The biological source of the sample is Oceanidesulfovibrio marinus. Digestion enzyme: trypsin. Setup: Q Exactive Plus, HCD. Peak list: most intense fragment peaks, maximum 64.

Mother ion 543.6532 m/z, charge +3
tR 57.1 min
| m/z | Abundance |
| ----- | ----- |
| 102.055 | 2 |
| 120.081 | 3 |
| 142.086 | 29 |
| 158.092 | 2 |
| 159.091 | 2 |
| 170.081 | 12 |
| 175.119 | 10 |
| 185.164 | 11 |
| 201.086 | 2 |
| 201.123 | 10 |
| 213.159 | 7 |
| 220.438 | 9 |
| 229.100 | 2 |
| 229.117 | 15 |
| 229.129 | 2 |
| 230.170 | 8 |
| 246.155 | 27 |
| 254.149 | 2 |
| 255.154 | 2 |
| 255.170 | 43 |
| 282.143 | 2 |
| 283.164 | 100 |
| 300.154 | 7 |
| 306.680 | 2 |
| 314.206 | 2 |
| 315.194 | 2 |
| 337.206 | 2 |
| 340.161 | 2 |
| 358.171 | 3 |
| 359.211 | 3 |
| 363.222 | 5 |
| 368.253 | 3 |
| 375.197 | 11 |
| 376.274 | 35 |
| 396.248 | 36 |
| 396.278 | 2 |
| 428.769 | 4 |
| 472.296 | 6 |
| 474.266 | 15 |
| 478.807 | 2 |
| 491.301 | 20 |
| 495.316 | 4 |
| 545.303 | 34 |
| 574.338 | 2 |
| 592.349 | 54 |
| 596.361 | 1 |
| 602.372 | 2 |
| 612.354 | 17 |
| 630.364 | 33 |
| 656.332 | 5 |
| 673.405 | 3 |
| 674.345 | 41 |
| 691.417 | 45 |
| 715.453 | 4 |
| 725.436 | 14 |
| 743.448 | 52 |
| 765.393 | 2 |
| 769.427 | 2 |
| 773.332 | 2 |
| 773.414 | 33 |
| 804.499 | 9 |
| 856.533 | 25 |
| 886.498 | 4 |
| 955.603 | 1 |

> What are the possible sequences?
(tmt)-EIASLIVEAVEAR
P(correct): 0.99

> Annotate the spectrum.
102.055 -> Imm-E; 158.092 -> y1-NH3; 175.119 -> y1; 229.129 -> y2-NH3; 230.170 -> intact tag; 246.155 -> y2; 282.143 -> internal VEA-H2O; 300.154 -> internal VEA; 314.206 -> internal SLI; 358.171 -> y3-NH3; 359.211 -> b1; 375.197 -> y3; 472.296 -> b2; 474.266 -> y4; 545.303 -> y5; 602.372 -> a4; 612.354 -> b4-H2O; 630.364 -> b4; 656.332 -> y6-H2O; 674.345 -> y6; 715.453 -> a5; 725.436 -> b5-H2O; 743.448 -> b5; 773.414 -> y7; 856.533 -> b6; 886.498 -> y8; 955.603 -> b7

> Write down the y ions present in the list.
y1, y2, y3, y4, y5, y6, y7 and y8.

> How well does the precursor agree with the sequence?
The theoretical value, m/z 543.6522, yields a relative error of +1.8 ppm.